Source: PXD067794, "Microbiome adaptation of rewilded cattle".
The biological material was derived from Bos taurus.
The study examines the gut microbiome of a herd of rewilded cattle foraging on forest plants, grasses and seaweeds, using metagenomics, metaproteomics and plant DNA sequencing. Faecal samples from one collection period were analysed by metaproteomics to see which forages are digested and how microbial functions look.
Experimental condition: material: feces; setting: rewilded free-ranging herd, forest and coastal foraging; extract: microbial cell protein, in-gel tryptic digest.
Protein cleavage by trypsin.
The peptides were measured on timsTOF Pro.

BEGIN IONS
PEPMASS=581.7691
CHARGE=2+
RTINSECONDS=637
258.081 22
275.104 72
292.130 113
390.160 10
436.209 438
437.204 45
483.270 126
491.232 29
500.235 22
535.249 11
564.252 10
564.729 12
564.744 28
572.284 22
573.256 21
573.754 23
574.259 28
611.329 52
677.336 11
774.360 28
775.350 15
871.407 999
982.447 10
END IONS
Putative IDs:
* YQPM[Dioxidation]QPNPR [fairly confident, 90%]
Precursor mass error: -0.0 ppm
Bond coverage: 5 of 8
Protein: Myeloperoxidase (MPO, A6QPT4)
Residues: 490-498
Peak labels:
b2-NH3+: 275.104
b2+: 292.130
y7++: 436.209
y4+: 483.270
y8++: 500.235
precursor-NH3++: 573.256
precursor-NH3++ isotope: 573.754
precursor-NH3++ 2nd isotope: 574.259
y5+: 611.329
y6+: 774.360
y7+: 871.407
y8-NH3+: 982.447